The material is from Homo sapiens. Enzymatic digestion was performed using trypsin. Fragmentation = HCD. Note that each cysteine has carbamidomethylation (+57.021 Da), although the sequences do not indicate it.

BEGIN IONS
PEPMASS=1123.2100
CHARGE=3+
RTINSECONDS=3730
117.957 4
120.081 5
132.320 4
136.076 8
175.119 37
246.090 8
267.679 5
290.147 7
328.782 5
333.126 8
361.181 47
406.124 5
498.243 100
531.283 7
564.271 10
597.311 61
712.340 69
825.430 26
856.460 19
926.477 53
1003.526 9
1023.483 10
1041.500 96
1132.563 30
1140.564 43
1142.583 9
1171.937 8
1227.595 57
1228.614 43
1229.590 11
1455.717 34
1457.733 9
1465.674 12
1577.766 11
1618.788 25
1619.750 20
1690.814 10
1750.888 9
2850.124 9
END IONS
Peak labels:
- y1, 175.12
- y2, 290.15
- y3, 361.18
- y4, 498.24
- y5, 597.31
- y6, 712.34
- y7, 825.43
- y8, 926.48
- y9, 1041.50
- y10, 1140.56
- y11, 1227.60
- y13, 1455.72
- y14, 1618.79
- b7, 856.46
- b8, 1003.53
- b9, 1132.56
- b13, 1577.77
- y9-H2O, 1023.48
- int. MN, 246.09
- int. SMN, 333.13
- imm(F), 120.08
- imm(Y), 136.08
What it could be:
#1 EQTLREVFESMNLTAYDLSVDTLDVHADR, probability 0.99
PTMs: none; Elemental formula: C144H227N39O52S; Calculated monoisotopic mass: 3366.6038 Da; Precursor mass error: +1.3 ppm; Share of listed intensity explained: 81%; Protein: AMP deaminase 2 (AMPD2, Q01433); Position in protein: 399-427; Protein's organism: Homo sapiens; Neutral mass: 3366.608 Da; Residues the ladder does not order: E1-V7, S10-L13, T14-A15, D17-L18